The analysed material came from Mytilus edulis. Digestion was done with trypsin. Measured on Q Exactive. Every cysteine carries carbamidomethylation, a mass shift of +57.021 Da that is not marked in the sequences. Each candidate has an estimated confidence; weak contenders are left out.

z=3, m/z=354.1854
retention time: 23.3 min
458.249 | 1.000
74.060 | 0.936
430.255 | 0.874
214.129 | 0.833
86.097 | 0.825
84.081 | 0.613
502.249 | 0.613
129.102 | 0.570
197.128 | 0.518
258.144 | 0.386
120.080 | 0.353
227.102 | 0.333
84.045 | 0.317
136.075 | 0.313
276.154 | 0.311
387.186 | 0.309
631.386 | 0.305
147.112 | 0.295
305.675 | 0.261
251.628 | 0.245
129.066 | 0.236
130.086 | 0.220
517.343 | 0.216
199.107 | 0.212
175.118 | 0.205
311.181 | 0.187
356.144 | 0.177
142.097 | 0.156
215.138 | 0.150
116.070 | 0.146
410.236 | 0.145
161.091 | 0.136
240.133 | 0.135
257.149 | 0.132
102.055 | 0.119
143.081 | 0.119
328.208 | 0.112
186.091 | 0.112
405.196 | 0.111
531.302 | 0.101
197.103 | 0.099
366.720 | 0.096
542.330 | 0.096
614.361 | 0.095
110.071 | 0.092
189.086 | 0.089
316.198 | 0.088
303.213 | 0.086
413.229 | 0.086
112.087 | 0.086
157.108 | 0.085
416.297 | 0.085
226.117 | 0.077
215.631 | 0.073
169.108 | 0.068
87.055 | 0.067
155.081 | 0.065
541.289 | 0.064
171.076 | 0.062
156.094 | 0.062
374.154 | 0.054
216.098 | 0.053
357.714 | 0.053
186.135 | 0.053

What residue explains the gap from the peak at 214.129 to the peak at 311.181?
A gap of 97.052 fits proline (P), residue mass 97.053.

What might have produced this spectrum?
RGPFTPEEK
Certainty: very high

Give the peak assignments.
74.060 → y1++
84.045 → immonium E-H2O
84.081 → immonium K-NH3
102.055 → immonium E
112.087 → immonium R-NH3
120.080 → immonium F
129.102 → y1-H2O+
130.086 → y1-NH3+
147.112 → y1+
155.081 → int(GP)
156.094 → b3++
186.135 → a2+
197.103 → b2-NH3+
199.107 → int(TP)
214.129 → b2+
227.102 → int(PE)
251.628 → y4++
258.144 → y2-H2O+
276.154 → y2+
311.181 → b3+
356.144 → int(PEE)
387.186 → y3-H2O+
405.196 → y3+
430.255 → a4+
458.249 → b4+
502.249 → y4+
541.289 → b5-H2O+